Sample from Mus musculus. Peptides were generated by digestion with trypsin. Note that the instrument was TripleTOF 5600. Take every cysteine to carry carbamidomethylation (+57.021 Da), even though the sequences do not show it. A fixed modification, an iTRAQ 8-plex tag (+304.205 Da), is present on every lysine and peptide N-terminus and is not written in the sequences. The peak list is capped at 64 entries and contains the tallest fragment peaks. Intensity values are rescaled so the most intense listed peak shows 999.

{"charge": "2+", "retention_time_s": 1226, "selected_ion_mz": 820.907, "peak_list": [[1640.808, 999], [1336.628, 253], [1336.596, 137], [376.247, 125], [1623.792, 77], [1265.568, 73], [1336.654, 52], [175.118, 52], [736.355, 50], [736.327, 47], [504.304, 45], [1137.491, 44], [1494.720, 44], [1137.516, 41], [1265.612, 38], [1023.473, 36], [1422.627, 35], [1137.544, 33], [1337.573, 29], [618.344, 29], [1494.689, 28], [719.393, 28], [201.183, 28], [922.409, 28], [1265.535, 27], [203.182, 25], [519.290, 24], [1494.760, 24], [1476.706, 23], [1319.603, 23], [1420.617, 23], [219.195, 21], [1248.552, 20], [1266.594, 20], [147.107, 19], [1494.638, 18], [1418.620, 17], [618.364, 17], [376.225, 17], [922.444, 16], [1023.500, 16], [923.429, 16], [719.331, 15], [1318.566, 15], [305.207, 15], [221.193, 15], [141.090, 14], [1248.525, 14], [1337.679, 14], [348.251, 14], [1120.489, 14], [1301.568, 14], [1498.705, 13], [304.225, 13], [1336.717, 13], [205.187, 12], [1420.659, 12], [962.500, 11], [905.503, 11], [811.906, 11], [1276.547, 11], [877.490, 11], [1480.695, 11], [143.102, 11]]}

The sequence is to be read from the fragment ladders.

Converting the precursor at m/z 820.907 (2+) to neutral mass gives 1639.799 Da.

y ladder, read from the C-terminal end, beginning with water plus a proton (19.018):
y1 175.118: +156.100 = R
y(n) 519.290: +344.172 = an unresolved gap
y(n) 736.327: +217.037 = a gap that could be C(+57.02) + G
y(n) 922.409: +186.082 = W
y(n) 1023.473: +101.064 = T
y(n) 1137.516: +114.043 = N
y(n) 1265.568: +128.052 = Q
How far from the last y ion to MH+? 375.24 = A with the terminal +304.21

With a proton (1.007) as the starting point, the b ladder from the N-terminus reads:
b1 376.247: +375.240 = A with the terminal +304.21
b2 504.304: +128.057 = Q
b3 618.344: +114.040 = N
b4 719.393: +101.049 = T
b6 962.500: +243.107 = a gap that could be G + W
b(n) 1266.594: +304.094 = an unresolved gap
(MH+ - H2O) less the final b ion: 356.20 = an unresolved gap

Joining the ladders at b 962.500 and y 736.327: 57.01 = G
Joining the ladders at b 962.500 and y 519.290: 160.02 = C(+57.02)
Joining the ladders at b 1266.594 and y 519.290: 144.07 = a gap that could be G + S
Joining the ladders at b 1266.594 and y 175.118: 200.10 = a gap that could be L/I + S, or T + V

Partial sequence: AQNTWGC[144.07 Da][200.10 Da]R.

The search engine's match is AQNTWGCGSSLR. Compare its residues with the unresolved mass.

GS weighs 144.053, for the gap of 144.07.
SL weighs 200.116, for the gap of 200.10.
The whole peptide comes to 1639.804 Da, against 1639.799 measured.

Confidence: 99%
Fragment ions: [(175.118, "y1"), (348.251, "a1"), (376.247, "b1"), (504.304, "b2"), (519.290, "y5"), (618.344, "b3"), (719.393, "b4"), (736.327, "y7"), (811.906, "parent-H2O++"), (922.409, "y8"), (962.500, "b6"), (1023.473, "y9"), (1120.489, "y10-NH3"), (1137.516, "y10"), (1248.552, "b9-H2O"), (1265.568, "y11"), (1266.594, "b9"), (1336.596, "b10-NH3"), (1640.808, "parent")]